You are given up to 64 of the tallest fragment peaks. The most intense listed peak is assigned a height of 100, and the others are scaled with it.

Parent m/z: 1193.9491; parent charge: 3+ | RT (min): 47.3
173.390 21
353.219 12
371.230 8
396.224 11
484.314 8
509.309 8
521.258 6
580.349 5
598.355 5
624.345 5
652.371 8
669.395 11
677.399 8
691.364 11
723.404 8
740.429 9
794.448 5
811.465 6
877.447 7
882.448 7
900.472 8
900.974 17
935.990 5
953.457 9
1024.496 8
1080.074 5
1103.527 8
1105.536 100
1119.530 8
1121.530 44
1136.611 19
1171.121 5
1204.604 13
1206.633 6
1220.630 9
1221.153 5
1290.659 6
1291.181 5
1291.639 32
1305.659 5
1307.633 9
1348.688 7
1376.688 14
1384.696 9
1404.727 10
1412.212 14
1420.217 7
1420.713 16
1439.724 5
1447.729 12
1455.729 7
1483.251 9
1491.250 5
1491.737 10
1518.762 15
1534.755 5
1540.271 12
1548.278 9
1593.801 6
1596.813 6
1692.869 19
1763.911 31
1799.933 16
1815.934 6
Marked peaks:
- 521.258: y(5)
- 691.364: y(7) +GL
- 877.447: y(8) +W
- 1121.530: y(10) +PM(ox)
- 1307.633: y(12) +SV
- 1420.713: y(13) +L
- 1534.755: y(14) +N
- 1815.934: y(17) +PAL
- 1384.696: y(27)²⁺
- 1420.217: y(28)²⁺ +A
- 1455.729: y(29)²⁺ +A
- 1491.250: y(30)²⁺ +A
- 1548.278: y(31)²⁺ +N
- 371.230: b(4)
- 484.314: b(5) +L
- 598.355: b(6) +N
- 669.395: b(7) +A
- 740.429: b(8) +A
- 811.465: b(9) +A
- 1593.801: b(17)
- 1692.869: b(18) +V
- 1763.911: b(19) +A
- 882.448: b(19)²⁺
- 1080.074: b(23)²⁺
- 1136.611: b(24)²⁺ +L
- 1103.527: y(10)-H2O
- 1204.604: y(23)-H2O²⁺
- 353.219: b(4)-H2O
- 580.349: b(6)-H2O
- 652.371: b(7)-NH3
- 723.404: b(8)-NH3
- 794.448: b(9)-NH3
- 1206.633: b(14)-H2O
- 1171.121: b(25)-H2O²⁺
- 1221.153: b(26)-NH3²⁺
- 396.224: internal PALN
- 509.309: internal PALNL
Best candidate: AVSLLNAAAGN(deam)GIAHTMVAPALNLSVPM(ox)WGLSGTEK with an M+1 precursor (confidence 90%)
Mods: deamidation on N11 and oxidation on M28; Elemental formula: C157H256N42O49S2; Calculated monoisotopic mass: 3577.8273 Da; Protein match: Uncharacterized protein (FEAC_24950, A0A0D8FU75); Measured neutral mass: 3578.825 Da (M+1 peak); Stretches of unproven order: A1-L4, G10-M17, P20-L22, S25-V26, P27-M28, G30-L31, S32-K36

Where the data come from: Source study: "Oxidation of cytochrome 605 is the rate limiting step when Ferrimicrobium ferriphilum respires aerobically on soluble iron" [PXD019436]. Sample: Ferrimicrobium acidiphilum DSM 19497. Sample conditions: run type: fraction series; strain: DSM 19497; material: cells; fraction: basic reverse phase fraction 07. Cleaved with trypsin. Recorded with HCD fragmentation (instrument: Orbitrap Fusion).